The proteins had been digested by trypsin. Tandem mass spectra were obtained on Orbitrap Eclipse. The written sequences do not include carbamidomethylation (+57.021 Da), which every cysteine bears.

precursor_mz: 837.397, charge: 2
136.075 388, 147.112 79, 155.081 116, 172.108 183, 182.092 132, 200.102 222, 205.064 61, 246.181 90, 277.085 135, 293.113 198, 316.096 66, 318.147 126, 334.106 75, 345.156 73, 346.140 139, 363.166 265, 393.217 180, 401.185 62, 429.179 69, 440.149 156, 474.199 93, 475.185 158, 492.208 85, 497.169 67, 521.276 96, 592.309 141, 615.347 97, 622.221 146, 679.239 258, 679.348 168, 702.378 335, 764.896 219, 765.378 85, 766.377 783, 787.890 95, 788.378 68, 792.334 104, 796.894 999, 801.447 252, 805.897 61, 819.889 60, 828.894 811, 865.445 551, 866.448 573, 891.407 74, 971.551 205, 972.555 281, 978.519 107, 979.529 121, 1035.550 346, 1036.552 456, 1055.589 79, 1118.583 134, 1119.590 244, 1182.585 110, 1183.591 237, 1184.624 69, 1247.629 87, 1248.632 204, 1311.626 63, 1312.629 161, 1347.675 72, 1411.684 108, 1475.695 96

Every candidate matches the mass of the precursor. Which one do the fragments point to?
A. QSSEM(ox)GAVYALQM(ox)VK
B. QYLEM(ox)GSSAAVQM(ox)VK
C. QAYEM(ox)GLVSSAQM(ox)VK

C
b and y ions matched to peaks: 4 for A, 4 for B and 15 for C.

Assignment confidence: 0.99
Labelled peaks:
m/z 136.075: immonium Y
m/z 147.112: y1
m/z 172.108: a2
m/z 182.092: b2-H2O
m/z 200.102: b2
m/z 205.064: int. M(ox)G
m/z 246.181: y2
m/z 277.085: int. EM(ox)
m/z 293.113: int. YE
m/z 316.096: int. EM(ox)G-H2O
m/z 318.147: int. M(ox)GL
m/z 334.106: int. EM(ox)G
m/z 345.156: b3-H2O
m/z 346.140: b3-NH3
m/z 363.166: b3
m/z 393.217: y3
m/z 440.149: int. YEM(ox)
m/z 474.199: b4-H2O
m/z 475.185: b4-NH3
m/z 492.208: b4
m/z 497.169: int. YEM(ox)G
m/z 521.276: y4
m/z 592.309: y5
m/z 615.347: y6-CH4SO
m/z 622.221: b5-NH3
m/z 679.239: b6-NH3
m/z 679.348: y6
m/z 702.378: y7-CH4SO
m/z 766.377: y7
m/z 801.447: y8-CH4SO
m/z 865.445: y8
m/z 866.448: y8+i
m/z 971.551: y10-CH4SO
m/z 978.519: y9
m/z 979.529: y9+i
m/z 1035.550: y10
m/z 1118.583: y11-CH4SO
m/z 1182.585: y11
m/z 1247.629: y12-CH4SO
m/z 1311.626: y12